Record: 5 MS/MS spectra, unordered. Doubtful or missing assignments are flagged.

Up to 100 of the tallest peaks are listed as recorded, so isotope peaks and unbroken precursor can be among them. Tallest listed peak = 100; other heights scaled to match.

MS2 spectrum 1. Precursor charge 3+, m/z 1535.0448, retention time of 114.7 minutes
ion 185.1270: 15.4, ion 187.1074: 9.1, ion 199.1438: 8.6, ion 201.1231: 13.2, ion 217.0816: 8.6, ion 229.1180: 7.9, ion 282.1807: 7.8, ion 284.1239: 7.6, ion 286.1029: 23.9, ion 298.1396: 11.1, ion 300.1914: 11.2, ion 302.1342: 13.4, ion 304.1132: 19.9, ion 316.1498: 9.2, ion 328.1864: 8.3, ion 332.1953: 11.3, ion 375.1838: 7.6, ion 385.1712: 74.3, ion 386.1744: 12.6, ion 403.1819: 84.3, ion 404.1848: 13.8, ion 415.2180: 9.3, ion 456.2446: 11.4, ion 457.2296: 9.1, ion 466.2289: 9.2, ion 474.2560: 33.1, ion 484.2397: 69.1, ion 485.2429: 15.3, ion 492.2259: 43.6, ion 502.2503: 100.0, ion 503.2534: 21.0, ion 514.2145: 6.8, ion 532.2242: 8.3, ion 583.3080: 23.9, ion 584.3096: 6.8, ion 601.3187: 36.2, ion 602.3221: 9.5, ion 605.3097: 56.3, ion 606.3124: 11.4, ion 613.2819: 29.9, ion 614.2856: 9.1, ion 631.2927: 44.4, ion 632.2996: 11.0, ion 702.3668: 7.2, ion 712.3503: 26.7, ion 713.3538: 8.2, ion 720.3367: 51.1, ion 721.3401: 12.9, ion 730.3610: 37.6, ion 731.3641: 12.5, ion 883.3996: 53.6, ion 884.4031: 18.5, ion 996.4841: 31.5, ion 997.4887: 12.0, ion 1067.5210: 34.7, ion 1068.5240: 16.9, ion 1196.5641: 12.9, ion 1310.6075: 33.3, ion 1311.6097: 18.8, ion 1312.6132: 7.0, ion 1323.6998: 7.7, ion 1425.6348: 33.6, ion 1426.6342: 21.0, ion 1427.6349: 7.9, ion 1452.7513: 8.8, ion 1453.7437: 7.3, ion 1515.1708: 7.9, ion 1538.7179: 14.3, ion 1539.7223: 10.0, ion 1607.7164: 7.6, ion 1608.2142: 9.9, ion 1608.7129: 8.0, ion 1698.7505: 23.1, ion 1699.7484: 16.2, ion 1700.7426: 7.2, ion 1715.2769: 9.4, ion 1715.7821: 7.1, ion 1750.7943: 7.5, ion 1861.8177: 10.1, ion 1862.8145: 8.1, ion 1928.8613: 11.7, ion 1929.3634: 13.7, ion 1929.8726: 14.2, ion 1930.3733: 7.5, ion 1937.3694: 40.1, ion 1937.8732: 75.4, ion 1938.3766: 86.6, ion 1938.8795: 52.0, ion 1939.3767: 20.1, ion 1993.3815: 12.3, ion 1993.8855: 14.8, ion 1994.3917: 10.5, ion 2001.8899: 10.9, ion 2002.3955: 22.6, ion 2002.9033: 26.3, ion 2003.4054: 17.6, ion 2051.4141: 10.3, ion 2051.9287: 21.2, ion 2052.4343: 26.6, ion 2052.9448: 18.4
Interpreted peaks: y(27)++ at 1607.7164 | y(33)++ at 1937.3694 | y(34)++ at 2001.8899 | y(35)++ at 2051.4141 | b(2) at 187.1074 | b(3) at 302.1342 | b(4) at 403.1819 | b(5) at 502.2503 | b(6) at 601.3187 | b(7) at 730.3610 | y(33)-NH3++ at 1928.8613 | b(3)-H2O at 284.1239 | b(4)-H2O at 385.1712 | b(5)-H2O at 484.2397 | b(6)-H2O at 583.3080 | b(7)-H2O at 712.3503 | a(4) at 375.1838 | a(5) at 474.2560 | a(7) at 702.3668 | int. TVV-H2O at 282.1807 | int. SDT-H2O at 286.1029 | int. DTV-H2O at 298.1396 | int. TVV at 300.1914 | int. SDT at 304.1132 | int. DTV at 316.1498 | int. VVE at 328.1864 | int. DTVV at 415.2180 | b(4)-H2O 13C at 386.1744 | b(4) 13C at 404.1848 | b(5)-H2O 13C at 485.2429 | b(5) 13C at 503.2534 | b(6)-H2O 13C at 584.3096 | b(6) 13C at 602.3221 | b(7)-H2O 13C at 713.3538 | b(7) 13C at 731.3641 | y(27)++ 13C at 1608.2142 | y(27)++ 13C2 at 1608.7129 | y(33)-NH3++ 13C at 1929.3634 | y(33)-NH3++ 13C2 at 1929.8726 | y(33)-NH3++ 13C3 at 1930.3733 | y(33)++ 13C at 1937.8732 | y(33)++ 13C2 at 1938.3766 | y(33)++ 13C3 at 1938.8795 | y(34)++ 13C at 2002.3955 | y(34)++ 13C2 at 2002.9033 | y(34)++ 13C3 at 2003.4054 | y(35)++ 13C at 2051.9287 | y(35)++ 13C2 at 2052.4343 | y(35)++ 13C3 at 2052.9448
Top hit: VSDTVVEPYNATLSVHQLIEN[Deamidated]ADETFC[Carbamidomethyl]IDNEALYDIC[Carbamidomethyl]SRT
Chance of being right: 0.35
Next best: VSDTVVEPYNATLSVHQLIENADETFC[Carbamidomethyl]IDN[Deamidated]EALYDIC[Carbamidomethyl]SRT - 0.25; VSDTVVEPYNATLSVHQ[Deamidated]LIENADETFC[Carbamidomethyl]IDNEALYDIC[Carbamidomethyl]SRT - 0.15; VSDTVVEPYNATLSVHQLIENADETFC[Carbamidomethyl]IDNEALYDIC[Carbamidomethyl]SR[Deamidated]T - 0.15
The doubt is over which residue is modified.
Protein match: Tubulin beta 8B (TUBB8B, A6NNZ2); Precursor neutral mass: 4602.113 Da

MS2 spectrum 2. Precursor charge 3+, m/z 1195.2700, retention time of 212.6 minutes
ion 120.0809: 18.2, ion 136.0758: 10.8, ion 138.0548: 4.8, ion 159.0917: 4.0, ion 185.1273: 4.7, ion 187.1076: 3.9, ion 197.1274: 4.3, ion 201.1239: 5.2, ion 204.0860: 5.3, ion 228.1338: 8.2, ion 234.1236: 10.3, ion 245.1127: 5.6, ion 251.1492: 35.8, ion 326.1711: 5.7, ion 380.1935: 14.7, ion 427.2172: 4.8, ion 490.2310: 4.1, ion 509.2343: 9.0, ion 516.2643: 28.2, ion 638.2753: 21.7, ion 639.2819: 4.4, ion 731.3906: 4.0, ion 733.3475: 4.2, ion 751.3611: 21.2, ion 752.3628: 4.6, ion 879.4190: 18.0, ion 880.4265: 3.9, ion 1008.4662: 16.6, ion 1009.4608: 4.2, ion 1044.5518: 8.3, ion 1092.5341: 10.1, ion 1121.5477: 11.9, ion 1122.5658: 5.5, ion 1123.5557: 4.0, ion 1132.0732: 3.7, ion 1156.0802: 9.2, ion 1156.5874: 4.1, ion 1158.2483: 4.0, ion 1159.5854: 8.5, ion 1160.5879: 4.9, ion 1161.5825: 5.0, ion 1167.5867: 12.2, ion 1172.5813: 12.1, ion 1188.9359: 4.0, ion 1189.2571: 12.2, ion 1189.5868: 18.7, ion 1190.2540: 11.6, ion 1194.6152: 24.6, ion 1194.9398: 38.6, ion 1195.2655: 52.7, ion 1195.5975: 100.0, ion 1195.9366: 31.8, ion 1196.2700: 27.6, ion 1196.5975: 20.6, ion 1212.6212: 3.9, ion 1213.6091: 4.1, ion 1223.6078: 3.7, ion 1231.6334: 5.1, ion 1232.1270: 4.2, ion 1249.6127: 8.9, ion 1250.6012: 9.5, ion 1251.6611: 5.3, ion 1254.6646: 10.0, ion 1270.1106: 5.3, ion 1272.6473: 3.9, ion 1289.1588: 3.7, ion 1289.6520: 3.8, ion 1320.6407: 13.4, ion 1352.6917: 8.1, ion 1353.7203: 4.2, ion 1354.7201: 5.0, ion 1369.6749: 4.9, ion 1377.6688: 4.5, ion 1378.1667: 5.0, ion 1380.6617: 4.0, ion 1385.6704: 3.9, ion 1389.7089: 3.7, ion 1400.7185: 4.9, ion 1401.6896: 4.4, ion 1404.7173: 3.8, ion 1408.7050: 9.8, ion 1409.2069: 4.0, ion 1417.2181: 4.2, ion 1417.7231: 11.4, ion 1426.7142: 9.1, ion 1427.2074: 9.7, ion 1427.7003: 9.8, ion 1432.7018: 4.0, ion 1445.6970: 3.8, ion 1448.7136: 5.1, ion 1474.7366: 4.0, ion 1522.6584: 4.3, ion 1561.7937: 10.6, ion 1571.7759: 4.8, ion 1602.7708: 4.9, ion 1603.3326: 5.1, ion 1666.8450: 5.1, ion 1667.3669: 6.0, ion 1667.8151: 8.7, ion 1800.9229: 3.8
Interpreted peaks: y(5) at 516.2643 | y(7) at 731.3906 | y(10) at 1044.5518 | y(11) at 1159.5854 | y(12) at 1272.6473 | y(13) at 1400.7185 | y(20)++ at 1132.0732 | y(21)++ at 1167.5867 | y(22)++ at 1231.6334 | y(24)++ at 1352.6917 | y(29)++ at 1666.8450 | b(2) at 251.1492 | b(3) at 380.1935 | b(4) at 509.2343 | b(5) at 638.2753 | b(6) at 751.3611 | b(7) at 879.4190 | b(8) at 1008.4662 | b(9) at 1121.5477 | b(10) at 1249.6127 | b(11) at 1320.6407 | b(12) at 1448.7136 | b(13) at 1561.7937 | b(19)++ at 1156.0802 | b(20)++ at 1212.6212 | b(21)++ at 1270.1106 | b(24)++ at 1426.7142 | y(12)-H2O at 1254.6646 | y(20)-NH3++ at 1123.5557 | b(6)-H2O at 733.3475 | b(24)-H2O++ at 1417.7231 | parent-H2O+++ at 1188.9359 | parent-NH3+++ at 1189.2571 | parent+++ at 1194.9398 | int. VS at 187.1076 | int. VQ at 228.1338 | int. PDL at 326.1711 | int. PDLT at 427.2172 | b(5) 13C at 639.2819 | b(6) 13C at 752.3628 | b(7) 13C at 880.4265 | b(8) 13C at 1009.4608 | b(19)++ 13C at 1156.5874 | y(11) 13C at 1160.5879 | y(11) 13C2 at 1161.5825 | parent-NH3+++ 13C at 1189.5868 | parent+++ 13C at 1195.2655 | parent+++ 13C2 at 1195.5975 | parent+++ 13C3 at 1195.9366 | y(22)++ 13C at 1232.1270 | b(24)++ 13C at 1427.2074 | b(24)++ 13C2 at 1427.7003
Top hit: LHEEEIQELQAQIQEQHVQIDVDVSKPDLTA picked at isotope +1
Chance of being right: 0.90
Next best: -
Calculated mass: 3581.7849 Da; Bonds covered: 18 of 30; Protein match: Vimentin (VIM, P08670); Precursor neutral mass: 3582.788 Da (M+1 peak); Residues the ladder does not order: L1-H2, Q14-V18, V22-V24, S25-K26, P27-A31

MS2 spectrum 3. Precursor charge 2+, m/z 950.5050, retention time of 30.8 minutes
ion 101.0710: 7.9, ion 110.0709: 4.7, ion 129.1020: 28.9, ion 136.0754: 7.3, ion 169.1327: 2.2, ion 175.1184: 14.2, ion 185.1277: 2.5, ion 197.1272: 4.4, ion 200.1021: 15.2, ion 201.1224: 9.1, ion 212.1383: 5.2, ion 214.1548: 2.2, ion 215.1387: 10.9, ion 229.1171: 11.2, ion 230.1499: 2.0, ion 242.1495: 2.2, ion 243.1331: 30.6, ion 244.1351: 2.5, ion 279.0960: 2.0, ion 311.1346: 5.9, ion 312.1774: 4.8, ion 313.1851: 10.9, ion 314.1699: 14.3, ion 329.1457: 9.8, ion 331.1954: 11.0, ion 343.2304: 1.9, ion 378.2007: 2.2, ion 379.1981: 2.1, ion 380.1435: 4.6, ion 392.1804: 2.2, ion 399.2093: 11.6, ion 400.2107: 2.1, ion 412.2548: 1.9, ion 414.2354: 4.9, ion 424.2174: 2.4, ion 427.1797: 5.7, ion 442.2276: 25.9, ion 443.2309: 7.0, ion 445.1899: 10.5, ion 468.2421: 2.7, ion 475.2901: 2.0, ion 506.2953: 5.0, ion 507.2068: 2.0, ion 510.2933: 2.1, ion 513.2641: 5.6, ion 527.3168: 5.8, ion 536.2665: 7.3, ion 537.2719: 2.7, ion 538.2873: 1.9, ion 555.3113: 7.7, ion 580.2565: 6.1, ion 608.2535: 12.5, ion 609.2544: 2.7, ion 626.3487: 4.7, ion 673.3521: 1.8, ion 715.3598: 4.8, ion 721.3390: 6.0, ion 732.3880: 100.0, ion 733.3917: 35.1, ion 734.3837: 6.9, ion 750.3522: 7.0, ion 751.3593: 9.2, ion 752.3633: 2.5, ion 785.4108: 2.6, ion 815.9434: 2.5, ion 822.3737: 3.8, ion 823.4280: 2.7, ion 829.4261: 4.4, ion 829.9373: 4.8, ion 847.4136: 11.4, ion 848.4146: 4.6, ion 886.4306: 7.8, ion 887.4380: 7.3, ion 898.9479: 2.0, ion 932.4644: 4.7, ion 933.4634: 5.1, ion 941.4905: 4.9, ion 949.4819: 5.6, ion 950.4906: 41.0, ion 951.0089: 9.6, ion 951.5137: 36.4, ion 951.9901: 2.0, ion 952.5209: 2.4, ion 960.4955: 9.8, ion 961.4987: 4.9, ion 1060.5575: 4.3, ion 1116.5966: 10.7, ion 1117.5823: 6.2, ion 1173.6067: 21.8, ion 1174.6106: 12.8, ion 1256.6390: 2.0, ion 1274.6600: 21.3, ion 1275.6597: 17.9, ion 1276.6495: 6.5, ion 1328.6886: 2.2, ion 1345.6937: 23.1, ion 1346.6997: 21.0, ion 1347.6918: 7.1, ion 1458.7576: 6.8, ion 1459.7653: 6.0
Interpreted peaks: y(1) at 175.1184 | y(2) at 312.1774 | y(3) at 399.2093 | y(4) at 536.2665 | y(6) at 732.3880 | y(7) at 847.4136 | y(8) at 960.4955 | y(10) at 1116.5966 | y(11) at 1173.6067 | y(12) at 1274.6600 | y(13) at 1345.6937 | y(13)++ at 673.3521 | b(2) at 243.1331 | b(3) at 314.1699 | b(4) at 442.2276 | b(5) at 555.3113 | b(6) at 626.3487 | y(6)-NH3 at 715.3598 | y(12)-H2O at 1256.6390 | y(15)-NH3++ at 785.4108 | b(4)-H2O at 424.2174 | b(5)-NH3 at 538.2873 | b(9)-H2O at 823.4280 | a(2) at 215.1387 | a(4) at 414.2354 | a(5) at 527.3168 | parent-H2O++ at 941.4905 | int. PV-CO at 169.1327 | int. IA at 185.1277 | int. PV at 197.1272 | int. AQ at 200.1021 | int. ID-CO at 201.1224 | int. QI-CO at 214.1548 | int. ID at 229.1171 | int. QI at 242.1495 | int. EAQ-H2O at 311.1346 | int. AQI at 313.1851 | int. EAQ at 329.1457 | imm Q at 101.0710 | imm H at 110.0709 | b(2) 13C at 244.1351 | y(3) 13C at 400.2107 | b(4) 13C at 443.2309 | y(4) 13C at 537.2719 | y(6) 13C at 733.3917 | y(7) 13C at 848.4146 | y(8) 13C at 961.4987 | y(11) 13C at 1174.6106 | y(12) 13C at 1275.6597 | y(13) 13C at 1346.6997 | y(13) 13C2 at 1347.6918
Top hit: LEAQIATGGVIDPVHSHR
Chance of being right: 0.99
Next best: -
Calculated mass: 1898.9963 Da; Bonds covered: 14 of 17; Precursor neutral mass: 1898.995 Da; Residues the ladder does not order: L1-E2, G9-V10, P13-V14

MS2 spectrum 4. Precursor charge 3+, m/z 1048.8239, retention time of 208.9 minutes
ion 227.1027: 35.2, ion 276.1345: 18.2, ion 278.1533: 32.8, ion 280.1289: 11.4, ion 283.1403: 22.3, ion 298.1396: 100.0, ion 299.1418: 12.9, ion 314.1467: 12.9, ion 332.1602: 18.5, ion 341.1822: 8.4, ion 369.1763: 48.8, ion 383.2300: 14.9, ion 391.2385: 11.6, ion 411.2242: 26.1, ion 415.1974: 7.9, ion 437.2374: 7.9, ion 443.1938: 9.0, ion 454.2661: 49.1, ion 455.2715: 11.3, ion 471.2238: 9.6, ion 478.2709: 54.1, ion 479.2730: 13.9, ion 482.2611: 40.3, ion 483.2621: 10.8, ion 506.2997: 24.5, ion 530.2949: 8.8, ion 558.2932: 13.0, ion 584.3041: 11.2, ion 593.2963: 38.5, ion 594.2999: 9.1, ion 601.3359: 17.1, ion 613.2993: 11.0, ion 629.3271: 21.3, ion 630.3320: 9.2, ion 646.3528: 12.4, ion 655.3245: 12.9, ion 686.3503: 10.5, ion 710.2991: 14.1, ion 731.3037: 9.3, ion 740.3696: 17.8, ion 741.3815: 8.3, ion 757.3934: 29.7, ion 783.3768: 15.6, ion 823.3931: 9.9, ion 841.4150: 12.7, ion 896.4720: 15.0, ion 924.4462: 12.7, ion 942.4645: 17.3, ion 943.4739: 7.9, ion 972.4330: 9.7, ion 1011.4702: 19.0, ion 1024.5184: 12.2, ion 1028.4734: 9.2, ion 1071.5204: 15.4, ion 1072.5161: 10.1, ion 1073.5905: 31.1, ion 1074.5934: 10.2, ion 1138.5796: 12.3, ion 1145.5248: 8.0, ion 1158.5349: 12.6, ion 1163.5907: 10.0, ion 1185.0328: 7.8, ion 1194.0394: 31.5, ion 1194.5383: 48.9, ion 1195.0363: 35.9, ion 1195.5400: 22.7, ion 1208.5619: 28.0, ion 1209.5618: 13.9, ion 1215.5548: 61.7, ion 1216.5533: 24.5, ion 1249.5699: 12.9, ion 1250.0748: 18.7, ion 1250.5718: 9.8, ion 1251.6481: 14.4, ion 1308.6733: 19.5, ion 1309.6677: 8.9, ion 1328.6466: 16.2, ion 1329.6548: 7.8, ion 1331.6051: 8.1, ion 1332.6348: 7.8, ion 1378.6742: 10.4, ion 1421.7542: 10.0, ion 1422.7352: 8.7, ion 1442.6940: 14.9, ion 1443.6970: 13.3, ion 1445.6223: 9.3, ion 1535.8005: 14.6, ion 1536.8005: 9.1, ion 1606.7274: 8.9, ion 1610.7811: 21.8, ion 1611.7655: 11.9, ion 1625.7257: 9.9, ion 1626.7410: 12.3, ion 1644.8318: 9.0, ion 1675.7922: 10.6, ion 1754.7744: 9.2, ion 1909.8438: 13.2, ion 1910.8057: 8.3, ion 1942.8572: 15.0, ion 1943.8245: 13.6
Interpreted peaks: y(2) at 278.1533 | y(3) at 391.2385 | y(4) at 478.2709 | b(2) at 227.1027 | b(3) at 298.1396 | b(4) at 411.2242 | b(5) at 558.2932 | b(6) at 686.3503 | y(8)-NH3 at 924.4462 | y(14)-H2O at 1606.7274 | b(3)-H2O at 280.1289 | a(4) at 383.2300 | a(5) at 530.2949 | b(3) 13C at 299.1418 | y(4) 13C at 479.2730
Top hit: PEALFQPC[Carbamidomethyl]FLGMESC[Carbamidomethyl]GIHETTFNSIMK
Chance of being right: 0.90
Next best: -
Calculated mass: 3143.4225 Da; Bonds covered: 8 of 26; Precursor neutral mass: 3143.450 Da; Residues the ladder does not order: P1-E2, P7-N23, M26-K27
Probable second peptide in the scan: FQEHLQLQNLGINPANIGFSTLTMESDK/3 at m/z 1049.20, with b(2) at 276.1345 | b(5) at 655.3245 | y(6) at 710.2991 | b(6) at 783.3768 | y(9) at 1011.4702 | b(8) at 1024.5184 | y(10) at 1158.5349 | y(11) at 1215.5548 | b(10) at 1251.6481 | b(11) at 1308.6733 | y(12) at 1328.6466 | b(12) at 1421.7542 | b(13) at 1535.8005 | y(15) at 1610.7811

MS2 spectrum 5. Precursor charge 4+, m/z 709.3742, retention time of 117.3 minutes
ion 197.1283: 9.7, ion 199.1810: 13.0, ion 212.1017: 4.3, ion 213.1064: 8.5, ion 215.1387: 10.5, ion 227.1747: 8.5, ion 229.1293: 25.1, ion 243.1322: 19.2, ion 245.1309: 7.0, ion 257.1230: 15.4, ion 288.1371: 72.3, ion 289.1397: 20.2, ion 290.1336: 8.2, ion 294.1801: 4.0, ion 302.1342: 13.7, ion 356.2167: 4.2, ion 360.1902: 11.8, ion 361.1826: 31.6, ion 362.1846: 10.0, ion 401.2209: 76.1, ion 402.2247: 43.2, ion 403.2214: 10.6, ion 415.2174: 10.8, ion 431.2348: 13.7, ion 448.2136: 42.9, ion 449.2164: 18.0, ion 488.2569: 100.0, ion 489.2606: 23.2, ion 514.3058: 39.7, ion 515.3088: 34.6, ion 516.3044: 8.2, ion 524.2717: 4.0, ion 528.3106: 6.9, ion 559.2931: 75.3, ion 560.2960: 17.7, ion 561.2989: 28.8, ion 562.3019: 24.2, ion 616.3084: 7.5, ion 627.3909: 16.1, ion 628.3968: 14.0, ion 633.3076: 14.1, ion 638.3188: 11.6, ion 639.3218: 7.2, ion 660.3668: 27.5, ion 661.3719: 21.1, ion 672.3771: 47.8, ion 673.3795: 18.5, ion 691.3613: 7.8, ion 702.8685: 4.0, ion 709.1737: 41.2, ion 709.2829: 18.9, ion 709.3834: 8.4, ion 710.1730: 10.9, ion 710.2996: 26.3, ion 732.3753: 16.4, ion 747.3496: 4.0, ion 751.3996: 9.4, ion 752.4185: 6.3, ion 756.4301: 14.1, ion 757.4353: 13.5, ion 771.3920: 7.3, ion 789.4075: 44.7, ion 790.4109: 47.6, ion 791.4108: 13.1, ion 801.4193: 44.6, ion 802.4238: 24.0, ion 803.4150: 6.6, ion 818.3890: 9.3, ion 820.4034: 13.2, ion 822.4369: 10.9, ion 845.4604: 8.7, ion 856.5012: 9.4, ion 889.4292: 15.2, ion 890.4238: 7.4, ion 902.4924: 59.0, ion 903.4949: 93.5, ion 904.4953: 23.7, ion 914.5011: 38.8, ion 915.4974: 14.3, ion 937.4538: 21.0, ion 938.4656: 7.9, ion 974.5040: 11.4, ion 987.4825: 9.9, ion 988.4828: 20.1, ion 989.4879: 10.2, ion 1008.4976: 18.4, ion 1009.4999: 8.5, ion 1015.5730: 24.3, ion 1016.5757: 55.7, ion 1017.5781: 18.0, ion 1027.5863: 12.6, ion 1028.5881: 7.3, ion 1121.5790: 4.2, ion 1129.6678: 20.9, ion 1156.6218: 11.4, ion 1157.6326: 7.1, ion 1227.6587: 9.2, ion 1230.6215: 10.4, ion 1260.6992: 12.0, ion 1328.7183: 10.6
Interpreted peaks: y(4) at 431.2348 | y(5) at 488.2569 | y(6) at 559.2931 | y(7) at 672.3771 | y(8) at 801.4193 | y(8)++ at 401.2209 | y(9) at 914.5011 | y(10) at 1027.5863 | y(10)++ at 514.3058 | y(11) at 1156.6218 | y(12) at 1227.6587 | y(13) at 1328.7183 | b(4) at 257.1230 | b(7) at 616.3084 | b(8) at 747.3496 | b(9) at 818.3890 | b(10) at 889.4292 | b(11) at 988.4828 | b(13) at 1230.6215 | y(2)-NH3 at 229.1293 | int. TAE at 302.1342 | int. EIL at 356.2167 | int. PVY at 360.1902 | int. LTAE at 415.2174 | int. PVYMAA at 633.3076 | y(5) 13C at 489.2606 | y(6) 13C at 560.2960 | y(7) 13C at 673.3795 | y(8) 13C at 802.4238 | y(9) 13C at 915.4974 | b(11) 13C at 989.4879 | y(10) 13C at 1028.5881 | y(11) 13C at 1157.6326
Top hit: GAGAPVYMAAVLEYLTAEILELAGNAAR
Chance of being right: 0.99
Next best: -
Calculated mass: 2833.4684 Da; Bonds covered: 17 of 27; Precursor neutral mass: 2833.468 Da; Residues the ladder does not order: G1-A4, P5-Y7, L12-E13, Y14-L15, N25-R28

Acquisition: The biological material was derived from Homo sapiens. Fragmentation was done with HCD.